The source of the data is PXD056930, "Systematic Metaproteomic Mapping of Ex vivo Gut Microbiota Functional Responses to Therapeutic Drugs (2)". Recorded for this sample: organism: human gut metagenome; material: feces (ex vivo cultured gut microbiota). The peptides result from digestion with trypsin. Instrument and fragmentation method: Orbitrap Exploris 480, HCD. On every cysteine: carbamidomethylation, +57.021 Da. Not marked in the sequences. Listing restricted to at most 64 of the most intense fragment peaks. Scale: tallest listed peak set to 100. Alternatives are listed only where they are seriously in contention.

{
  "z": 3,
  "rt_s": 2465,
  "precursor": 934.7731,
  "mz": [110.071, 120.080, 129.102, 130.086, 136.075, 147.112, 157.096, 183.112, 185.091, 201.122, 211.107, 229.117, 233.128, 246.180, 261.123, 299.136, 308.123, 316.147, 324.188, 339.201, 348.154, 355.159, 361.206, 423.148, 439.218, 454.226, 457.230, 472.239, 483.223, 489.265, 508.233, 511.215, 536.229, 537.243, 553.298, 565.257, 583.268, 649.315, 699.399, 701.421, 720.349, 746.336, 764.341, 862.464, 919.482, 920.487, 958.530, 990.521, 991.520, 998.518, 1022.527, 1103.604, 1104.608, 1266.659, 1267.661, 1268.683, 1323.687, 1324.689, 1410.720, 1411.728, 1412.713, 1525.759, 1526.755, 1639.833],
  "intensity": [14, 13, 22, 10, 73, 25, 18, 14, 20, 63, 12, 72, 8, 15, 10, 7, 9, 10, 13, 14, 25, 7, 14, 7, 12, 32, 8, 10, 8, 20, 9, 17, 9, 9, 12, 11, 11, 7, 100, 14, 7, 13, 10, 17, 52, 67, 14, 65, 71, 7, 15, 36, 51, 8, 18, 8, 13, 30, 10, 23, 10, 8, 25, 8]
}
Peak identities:
- y1+, 147.11
- y9+, 1022.53
- b2+, 185.09
- b3+, 348.15
- b4+, 511.22
- y1-H2O+, 129.10
- y1-NH3+, 130.09
- y9-CH4SO+, 958.53
- a2+, 157.10
- a4+, 483.22
- immonium H, 110.07
- immonium F, 120.08
- immonium Y, 136.08
Likeliest peptide: SPYYINQADFVACHNPAYVIQGM[Oxidation]K [toss-up]
Neutral mass: 2801.297 Da